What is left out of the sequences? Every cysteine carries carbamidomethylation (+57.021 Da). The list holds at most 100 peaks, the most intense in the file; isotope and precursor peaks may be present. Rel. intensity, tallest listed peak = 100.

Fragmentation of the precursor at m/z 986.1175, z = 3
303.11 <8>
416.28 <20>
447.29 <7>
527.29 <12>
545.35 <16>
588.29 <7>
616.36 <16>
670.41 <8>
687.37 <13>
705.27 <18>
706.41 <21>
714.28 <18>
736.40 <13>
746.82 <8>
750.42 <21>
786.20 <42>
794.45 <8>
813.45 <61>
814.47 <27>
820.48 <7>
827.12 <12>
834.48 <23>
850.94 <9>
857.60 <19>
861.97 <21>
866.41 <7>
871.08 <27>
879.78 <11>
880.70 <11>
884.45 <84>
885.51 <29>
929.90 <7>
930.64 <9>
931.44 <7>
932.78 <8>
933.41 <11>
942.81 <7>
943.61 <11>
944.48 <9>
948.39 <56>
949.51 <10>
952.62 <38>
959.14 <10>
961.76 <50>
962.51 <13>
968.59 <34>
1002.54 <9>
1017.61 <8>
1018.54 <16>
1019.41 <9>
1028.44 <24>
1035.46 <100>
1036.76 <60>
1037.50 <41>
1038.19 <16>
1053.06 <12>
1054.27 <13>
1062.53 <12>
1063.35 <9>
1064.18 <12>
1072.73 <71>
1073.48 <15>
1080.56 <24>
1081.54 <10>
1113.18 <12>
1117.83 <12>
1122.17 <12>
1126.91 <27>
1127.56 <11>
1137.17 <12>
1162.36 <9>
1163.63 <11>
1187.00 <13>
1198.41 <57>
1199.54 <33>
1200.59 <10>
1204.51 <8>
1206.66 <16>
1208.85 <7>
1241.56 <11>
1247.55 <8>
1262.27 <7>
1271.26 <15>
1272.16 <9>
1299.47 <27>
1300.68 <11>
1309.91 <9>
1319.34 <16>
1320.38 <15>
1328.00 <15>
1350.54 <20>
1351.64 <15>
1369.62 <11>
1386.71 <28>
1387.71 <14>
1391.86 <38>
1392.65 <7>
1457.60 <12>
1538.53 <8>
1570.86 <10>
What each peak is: y2 (303.11); y3 (416.28); y4 (545.35); y5 (705.27); y6 (834.48); y7 (948.39); y8 (1035.46); y9 (1198.41); y10 (1299.47); y11 (1386.71); y12 (1457.60); y18++ (1036.76); y19++ (1072.73); y20++ (1122.17); b4 (447.29); b7 (714.28); b8 (813.45); b9 (884.45); b11 (1080.56); b15++ (750.42); b16 (1570.86); b16++ (786.20); b19++ (961.76); b23++ (1206.66); b24++ (1271.26); b26++ (1391.86); y16-H2O++ (929.90); b9-H2O (866.41); b17-H2O++ (820.48); b18-H2O++ (871.08); b19-H2O++ (952.62); b21-H2O++ (1053.06); y4-H2O or b5-NH3 (527.29); b8 iso1 (814.47); b9 iso1 (885.51); y7 iso1 (949.51); b11 iso1 (1081.54); y9 iso1 (1199.54); y11 iso1 (1387.71)
Possible identities:
- KSACPAVVAPVCGSDASTYSNECELQR (99%)
Elemental formula: C120H194N36O45S3 | Calculated mass: 2955.3161 Da | Precursor error: +4.9 ppm | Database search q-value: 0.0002

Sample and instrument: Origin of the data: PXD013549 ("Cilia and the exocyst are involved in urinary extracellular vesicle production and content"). The sample was prepared from Canis lupus familiaris. Proteins were proteolysed with trypsin. Mass spectrometer: LTQ Orbitrap Elite. Fragments were measured at unit resolution, so match them within 0.5 m/z.